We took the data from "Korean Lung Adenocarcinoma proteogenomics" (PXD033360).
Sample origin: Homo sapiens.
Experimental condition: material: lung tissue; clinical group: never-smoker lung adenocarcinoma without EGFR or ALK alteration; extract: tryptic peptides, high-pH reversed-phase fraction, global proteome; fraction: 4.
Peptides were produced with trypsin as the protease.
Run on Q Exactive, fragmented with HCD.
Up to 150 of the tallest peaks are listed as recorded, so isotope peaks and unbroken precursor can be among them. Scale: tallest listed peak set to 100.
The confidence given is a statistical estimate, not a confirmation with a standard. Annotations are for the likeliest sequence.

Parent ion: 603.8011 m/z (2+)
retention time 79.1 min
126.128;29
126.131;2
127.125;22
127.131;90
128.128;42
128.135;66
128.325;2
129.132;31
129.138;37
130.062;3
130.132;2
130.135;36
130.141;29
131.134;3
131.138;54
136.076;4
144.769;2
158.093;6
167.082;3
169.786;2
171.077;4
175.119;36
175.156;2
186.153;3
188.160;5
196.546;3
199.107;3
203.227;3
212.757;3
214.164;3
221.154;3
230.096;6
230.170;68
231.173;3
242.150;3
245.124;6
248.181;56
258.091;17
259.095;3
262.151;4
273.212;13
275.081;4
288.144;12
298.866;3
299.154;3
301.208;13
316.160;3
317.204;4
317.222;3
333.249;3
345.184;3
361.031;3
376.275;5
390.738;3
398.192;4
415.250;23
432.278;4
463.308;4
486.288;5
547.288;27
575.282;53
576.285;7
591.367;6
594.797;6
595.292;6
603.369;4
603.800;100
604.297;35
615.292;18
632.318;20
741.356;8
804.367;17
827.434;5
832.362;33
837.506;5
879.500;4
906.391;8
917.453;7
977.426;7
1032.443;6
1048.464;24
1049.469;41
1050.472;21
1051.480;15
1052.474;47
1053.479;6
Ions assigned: 175.119 [y1 +R], 262.151 [y2 +S], 632.318 [y5 +PC[Carbamidomethyl]I], 906.391 [y7 +NC[Carbamidomethyl]], 301.208 [b1 +[TMT6plex]-A], 415.250 [b2 +N], 575.282 [b3 +C[Carbamidomethyl]], 832.362 [b5 +PC[Carbamidomethyl]], 158.093 [y1-NH3], 245.124 [y2-NH3], 615.292 [y5-NH3], 273.212 [a1], 547.288 [a3], 804.367 [a5], 594.797 [parent-H2O 2+], 603.800 [parent 2+], 230.170 [intact tag], 126.128 [reporter ion], 126.131 [reporter ion], 127.125 [reporter ion], 127.131 [reporter ion], 128.128 [reporter ion], 128.135 [reporter ion], 129.132 [reporter ion], 129.138 [reporter ion], 130.132 [reporter ion], 130.135 [reporter ion], 130.141 [reporter ion], 131.134 [reporter ion], 131.138 [reporter ion], 231.173 [intact tag 13C], 576.285 [b3 13C], 604.297 [parent 2+ 13C]
Proposed sequence: [TMT6plex]-ANC[Carbamidomethyl]PC[Carbamidomethyl]ISR [98%]
Modifications: a TMT 6/10/11-plex tag on the N-terminus, carbamidomethylation on C3 and carbamidomethylation on C5
Error: +2.4 ppm
From protein: Lysine-specific demethylase 3B (KDM3B, Q7LBC6)
Protein positions: 1122-1129
Organism: Homo sapiens
Neutral mass: 1205.588 Da
Residues the ladder does not order: P4-C5